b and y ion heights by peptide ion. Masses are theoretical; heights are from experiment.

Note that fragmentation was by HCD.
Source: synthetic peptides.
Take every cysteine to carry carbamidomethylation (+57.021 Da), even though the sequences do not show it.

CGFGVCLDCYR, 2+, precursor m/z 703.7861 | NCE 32
-----
175.119:0.76 "y1"
218.059:0.61 "b2"
338.182:0.15 "y2"
365.128:0.57 "b3"
422.149:0.15 "b4"
493.215:0.22 "y7 2+"
498.213:0.31 "y3"
521.218:0.21 "b5"
613.240:0.28 "y4"
886.355:1.00 "y6"
985.423:0.23 "y7"
1042.444:0.80 "y8"
1189.513:0.14 "y9"
1246.534:0.11 "y10"
-----

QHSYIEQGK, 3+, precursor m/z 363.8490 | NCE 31
-----
147.113:0.46 "y1"
166.600:0.01 "y3 2+"
204.134:0.77 "y2"
258.614:0.01 "b4 2+"
266.125:0.24 "b2"
287.663:0.01 "y5 2+"
332.193:0.34 "y3"
353.157:0.23 "b3"
369.195:0.05 "y6 2+"
461.235:1.00 "y4"
481.241:0.03 "y8 2+"
516.220:0.52 "b4"
574.320:0.24 "y5"
629.304:0.12 "b5"
737.383:0.02 "y6"
758.347:0.02 "b6"
824.415:0.04 "y7"
-----

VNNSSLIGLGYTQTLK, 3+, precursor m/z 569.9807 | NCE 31
-----
147.113:0.21 "y1"
214.119:0.11 "b2"
260.197:0.07 "y2"
295.679:0.01 "y5 2+"
328.162:0.08 "b3"
361.245:0.14 "y3"
377.211:0.04 "y6 2+"
405.721:0.01 "y7 2+"
415.194:0.05 "b4"
462.263:0.03 "y8 2+"
489.303:0.11 "y4"
490.774:0.01 "y9 2+"
502.226:0.06 "b5"
590.351:0.33 "y5"
603.858:0.01 "y11 2+"
615.310:0.20 "b6"
728.394:0.02 "b7"
753.414:0.26 "y6"
785.415:0.09 "b8"
810.436:1.00 "y7"
898.499:0.01 "b9"
923.520:0.08 "y8"
955.521:0.01 "b10"
980.541:0.32 "y9"
1093.625:0.02 "y10"
-----

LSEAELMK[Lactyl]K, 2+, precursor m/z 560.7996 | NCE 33
-----
147.113:0.73 "y1"
201.123:1.00 "b2"
330.166:0.05 "b3"
347.229:0.96 "y2"
401.203:0.04 "b4"
478.269:0.48 "y3"
530.246:0.07 "b5"
591.353:0.39 "y4"
720.396:0.39 "y5"
791.433:0.58 "y6"
920.476:0.53 "y7"
1007.508:0.82 "y8"
-----

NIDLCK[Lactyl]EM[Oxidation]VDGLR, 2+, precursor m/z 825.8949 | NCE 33
-----
175.119:0.31 "y1"
228.134:0.21 "b2"
288.203:0.08 "y2"
343.161:1.00 "b3"
456.245:0.37 "b4"
1035.514:0.48 "y8"
-----

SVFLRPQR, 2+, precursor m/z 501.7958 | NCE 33
-----
175.119:0.69 "y1"
187.108:0.56 "b2"
334.176:0.30 "b3"
335.211:0.08 "y5 2+"
400.230:1.00 "y3"
408.746:0.22 "y6 2+"
556.331:0.04 "y4"
603.361:0.24 "b5"
669.415:0.10 "y5"
816.484:0.11 "y6"
828.473:0.31 "b7"
-----

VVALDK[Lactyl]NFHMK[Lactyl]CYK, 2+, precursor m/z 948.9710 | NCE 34
-----
147.113:0.27 "y1"
199.144:1.00 "b2"
270.181:0.72 "b3"
310.176:0.17 "y2"
383.265:0.05 "b4"
498.292:0.04 "b5"
614.313:0.06 "b10 2+"
1096.579:0.11 "b9"
1227.619:0.09 "b10"
1427.735:0.06 "b11"
-----

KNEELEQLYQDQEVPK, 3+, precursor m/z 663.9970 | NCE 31
-----
147.113:0.20 "y1"
244.166:1.00 "y2"
307.661:0.02 "b5 2+"
343.234:0.11 "y3"
372.182:0.23 "b6 2+"
372.188:0.23 "b3"
422.214:0.02 "y7 2+"
436.211:0.03 "b7 2+"
472.277:0.03 "y4"
492.753:0.02 "b8 2+"
501.230:0.20 "b4"
503.746:0.04 "y8 2+"
560.288:0.01 "y9 2+"
614.314:0.19 "b5"
624.317:0.03 "y10 2+"
638.314:0.01 "b10 2+"
715.362:0.21 "y6"
743.357:0.23 "b6"
759.857:0.01 "b12 2+"
824.378:0.02 "b13 2+"
843.421:0.33 "y7"
871.416:0.31 "b7"
874.423:0.01 "y14 2+"
922.439:0.01 "b15 2+"
931.444:0.01 "y15 2+"
984.500:0.25 "b8"
1006.484:0.20 "y8"
1119.568:0.03 "y9"
1147.563:0.05 "b9"
1247.627:0.02 "y10"
1275.622:0.01 "b10"
1390.649:0.01 "b11"
-----

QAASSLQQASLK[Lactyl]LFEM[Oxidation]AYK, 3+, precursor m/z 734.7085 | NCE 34
-----
136.074:0.65 "immonium Y"
147.113:0.78 "y1"
200.103:0.34 "b2"
271.140:0.16 "b3"
310.176:0.46 "y2"
381.213:0.31 "y3"
445.204:0.20 "b5"
528.249:0.26 "y4"
558.288:0.33 "b6"
559.284:0.19 "y8 2+"
657.291:0.46 "y5"
686.347:0.21 "b7"
804.360:1.00 "y6"
885.442:0.15 "b9"
917.444:0.93 "y7"
1085.559:0.15 "b11"
1117.560:0.63 "y8"
1230.644:0.15 "y9"
1317.676:0.36 "y10"
-----

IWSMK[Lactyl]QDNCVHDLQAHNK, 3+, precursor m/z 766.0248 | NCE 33
-----
147.113:0.35 "y1"
261.156:1.00 "y2"
300.171:0.74 "b2"
398.215:0.48 "y3"
469.252:0.32 "y4"
825.421:0.40 "y7"
962.480:0.79 "y8"
-----

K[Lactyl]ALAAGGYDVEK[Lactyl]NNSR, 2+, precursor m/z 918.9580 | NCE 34
-----
175.119:0.10 "y1"
262.151:0.05 "y2"
272.160:0.65 "b2"
376.194:0.07 "y3"
385.245:1.00 "b3"
456.282:0.17 "b4"
490.237:0.13 "y4"
527.319:0.05 "b5"
690.353:0.24 "y5"
819.396:0.17 "y6"
918.464:0.34 "y7"
919.452:0.76 "b9"
1033.491:0.28 "y8"
1196.554:0.14 "y9"
1253.576:0.24 "y10"
1310.597:0.96 "y11"
1381.634:0.72 "y12"
1452.671:0.55 "y13"
1565.755:0.21 "y14"
1636.792:0.03 "y15"
-----

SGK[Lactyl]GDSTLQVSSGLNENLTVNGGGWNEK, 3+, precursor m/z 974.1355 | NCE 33
-----
147.113:0.67 "y1"
345.177:0.56 "b3"
633.299:0.33 "y5"
747.342:0.37 "y7"
861.385:1.00 "y8"
960.453:0.54 "y9"
1061.501:0.89 "y10"
-----

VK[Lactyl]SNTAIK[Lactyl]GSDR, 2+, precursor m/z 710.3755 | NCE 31
-----
175.119:0.20 "y1"
290.146:0.08 "y2"
300.192:0.83 "b2"
377.178:0.05 "y3"
387.224:0.14 "b3"
434.199:0.26 "y4"
460.246:0.02 "y8 2+"
501.267:0.10 "b4"
517.267:0.04 "y9 2+"
602.314:0.02 "b5"
623.320:0.38 "b11 2+"
634.315:0.42 "y5"
660.841:0.02 "y11 2+"
673.352:0.02 "b6"
747.400:0.25 "y6"
818.437:0.20 "y7"
919.484:0.21 "y8"
1033.527:0.19 "y9"
1120.559:1.00 "y10"
1245.632:0.15 "b11"
-----